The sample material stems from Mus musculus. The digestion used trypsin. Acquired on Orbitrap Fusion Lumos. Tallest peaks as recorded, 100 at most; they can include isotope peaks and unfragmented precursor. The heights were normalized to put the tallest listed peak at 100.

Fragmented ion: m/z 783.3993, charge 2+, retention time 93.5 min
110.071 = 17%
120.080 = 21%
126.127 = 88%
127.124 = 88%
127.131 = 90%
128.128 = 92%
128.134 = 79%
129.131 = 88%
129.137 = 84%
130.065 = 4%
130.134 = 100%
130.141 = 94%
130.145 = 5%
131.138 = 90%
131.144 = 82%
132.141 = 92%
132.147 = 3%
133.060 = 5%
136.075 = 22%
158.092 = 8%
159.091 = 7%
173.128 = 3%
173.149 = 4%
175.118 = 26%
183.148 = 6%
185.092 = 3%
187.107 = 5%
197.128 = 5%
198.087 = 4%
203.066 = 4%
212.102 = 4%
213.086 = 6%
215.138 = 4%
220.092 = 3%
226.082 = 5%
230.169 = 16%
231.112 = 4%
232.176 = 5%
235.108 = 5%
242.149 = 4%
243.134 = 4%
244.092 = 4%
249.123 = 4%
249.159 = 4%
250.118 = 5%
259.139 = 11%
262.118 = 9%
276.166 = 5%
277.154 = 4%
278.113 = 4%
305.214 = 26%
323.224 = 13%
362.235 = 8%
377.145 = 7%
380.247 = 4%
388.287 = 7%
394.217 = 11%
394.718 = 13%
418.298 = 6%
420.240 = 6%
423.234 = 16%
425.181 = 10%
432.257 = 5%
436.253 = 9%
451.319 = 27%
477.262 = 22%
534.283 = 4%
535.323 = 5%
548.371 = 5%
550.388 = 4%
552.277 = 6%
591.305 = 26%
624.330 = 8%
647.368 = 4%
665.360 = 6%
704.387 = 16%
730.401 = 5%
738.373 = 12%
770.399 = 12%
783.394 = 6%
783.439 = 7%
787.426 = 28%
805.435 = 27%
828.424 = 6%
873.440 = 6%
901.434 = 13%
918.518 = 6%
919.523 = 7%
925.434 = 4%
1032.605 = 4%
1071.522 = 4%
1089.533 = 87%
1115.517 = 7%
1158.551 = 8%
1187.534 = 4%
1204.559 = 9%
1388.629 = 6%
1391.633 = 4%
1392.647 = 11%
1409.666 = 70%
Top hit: [+304.2071]-GN[+0.9840]FNYIEFTR
Confidence: almost certain
Modifications: a TMTpro tag on the N-terminus and deamidation on N2
Formula: C66[13C]7H105N15[15N]2O21
Theoretical neutral mass: 1564.7846 Da
Precursor error: -0.4 ppm
Share of listed intensity explained: 73%
Bonds covered: 9 of 9
Observed mass: 1564.784 Da
Order not fixed by the main ion series: none
Peak identities:
y1 175.118
y2 276.166
y3 423.234
y4 552.277
y5 665.360
y6 828.424
y8 1089.533
y9 1204.559
b1 362.235
b2 477.262
b3 624.330
b4 738.373
b5 901.434
y1-NH3 158.092
y2-NH3 259.139
y7-NH3 925.434
y8-H2O 1071.522
y9-NH3 1187.534
a5 873.440
precursor 2+ 783.394
int. N[+0.9840]FN 377.145
int. FNY 425.181
imm. F 120.080
imm. Y 136.075
tag ion 305.214
tag reporter 126.127
tag reporter 127.124
tag reporter 127.131
tag reporter 128.128
tag reporter 128.134
tag reporter 129.131
tag reporter 129.137
tag reporter 130.134
tag reporter 130.141
tag reporter 130.145
tag reporter 131.138
tag reporter 131.144
tag reporter 132.141
tag reporter 132.147